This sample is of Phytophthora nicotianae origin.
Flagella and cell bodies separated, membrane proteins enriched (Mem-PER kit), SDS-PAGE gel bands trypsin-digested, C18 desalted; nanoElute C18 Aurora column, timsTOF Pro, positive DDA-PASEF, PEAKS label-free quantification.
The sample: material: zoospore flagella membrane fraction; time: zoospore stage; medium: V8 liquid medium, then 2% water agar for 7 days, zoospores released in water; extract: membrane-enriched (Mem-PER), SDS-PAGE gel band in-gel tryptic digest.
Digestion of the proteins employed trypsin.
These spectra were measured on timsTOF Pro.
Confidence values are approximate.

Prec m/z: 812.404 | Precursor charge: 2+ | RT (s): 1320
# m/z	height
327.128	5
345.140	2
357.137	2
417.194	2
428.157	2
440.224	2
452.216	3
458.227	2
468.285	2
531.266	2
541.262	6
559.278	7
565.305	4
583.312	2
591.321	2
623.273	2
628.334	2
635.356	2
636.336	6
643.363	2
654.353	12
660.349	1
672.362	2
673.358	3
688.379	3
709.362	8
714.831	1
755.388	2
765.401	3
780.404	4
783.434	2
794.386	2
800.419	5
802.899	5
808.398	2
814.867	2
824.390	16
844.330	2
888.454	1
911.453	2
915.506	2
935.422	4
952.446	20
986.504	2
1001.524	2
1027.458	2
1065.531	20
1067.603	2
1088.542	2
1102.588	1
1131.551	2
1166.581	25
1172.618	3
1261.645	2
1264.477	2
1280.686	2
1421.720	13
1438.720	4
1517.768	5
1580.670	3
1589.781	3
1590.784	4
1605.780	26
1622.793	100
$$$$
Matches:
1. AN[Deamidated]GTLTIQDSGIGM[Oxidation]TK (moderate)
Assignments:
1166.581	y(11)
952.446	y(9)
1065.531	y(10)
824.390	y(8)
654.353	b(7)-H2O
709.362	y(7)
559.278	b(6)
541.262	b(6)-H2O
327.128	b(4)-H2O
800.419	b(8)
565.305	y(5)
780.404	parent-CH4SO^2
935.422	y(9)-NH3
452.216	y(4)
458.227	b(5)
672.362	b(7)
345.140	b(4)
1261.645	y(12)-H2O
888.454	y(9)-CH4SO
1102.588	y(11)-CH4SO